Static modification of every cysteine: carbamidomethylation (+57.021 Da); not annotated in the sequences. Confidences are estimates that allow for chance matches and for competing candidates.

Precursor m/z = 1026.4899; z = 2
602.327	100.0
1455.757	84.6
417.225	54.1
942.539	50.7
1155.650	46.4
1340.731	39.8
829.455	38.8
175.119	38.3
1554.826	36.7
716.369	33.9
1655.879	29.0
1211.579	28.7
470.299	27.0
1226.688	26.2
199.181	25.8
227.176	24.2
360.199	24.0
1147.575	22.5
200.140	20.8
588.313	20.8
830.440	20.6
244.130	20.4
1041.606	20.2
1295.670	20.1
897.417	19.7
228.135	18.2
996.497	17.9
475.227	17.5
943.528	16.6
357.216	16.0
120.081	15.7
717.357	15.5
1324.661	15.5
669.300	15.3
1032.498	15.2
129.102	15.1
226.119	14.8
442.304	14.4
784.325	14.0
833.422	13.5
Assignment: NLDQEQLSQVLDAM(ox)FER
Confidence in the match: very strong
Runners-up: none in contention
Mods: oxidation on M14; Elemental formula: C86H138N24O32S; Error: +1.1 ppm; Matched intensity: 22%; Protein: cAMP-dependent protein kinase type II-alpha regulatory subunit (PRKAR2A, P13861); Position in protein: 142-158; Precursor neutral mass: 2050.965 Da; Order not fixed by the main ion series: N1-L2, D3-Q6, S8-Q9, A13-E16
Peak identities:
602.327	100.0 <?>
1455.757	84.6 <?>
417.225	54.1 <?>
942.539	50.7 <?>
1155.650	46.4 <?>
1340.731	39.8 <?>
829.455	38.8 <?>
175.119	38.3 <y1>
1554.826	36.7 <?>
716.369	33.9 <?>
1655.879	29.0 <?>
1211.579	28.7 <y10>
470.299	27.0 <?>
1226.688	26.2 <?>
199.181	25.8 <?>
227.176	24.2 <?>
360.199	24.0 <?>
1147.575	22.5 <y10-CH4SO>
200.140	20.8 <a2>
588.313	20.8 <?>
830.440	20.6 <?>
244.130	20.4 <?>
1041.606	20.2 <?>
1295.670	20.1 <?>
897.417	19.7 <y7>
228.135	18.2 <b2>
996.497	17.9 <y8>
475.227	17.5 <?>
943.528	16.6 <?>
357.216	16.0 <?>
120.081	15.7 <Imm-F>
717.357	15.5 <?>
1324.661	15.5 <y11>
669.300	15.3 <y5>
1032.498	15.2 <?>
129.102	15.1 <?>
226.119	14.8 <?>
442.304	14.4 <?>
784.325	14.0 <y6>
833.422	13.5 <y7-CH4SO>

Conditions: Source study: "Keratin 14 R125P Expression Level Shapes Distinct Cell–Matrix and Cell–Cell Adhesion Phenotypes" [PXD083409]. This one is from Homo sapiens. Sample details: material: integrin adhesion complexes from keratinocytes; time: 72 h culture; extract: DTBP-crosslinked integrin adhesion complex isolation, in-gel trypsin digestion. Digested with trypsin. What were the spectra measured on? Q Exactive HF.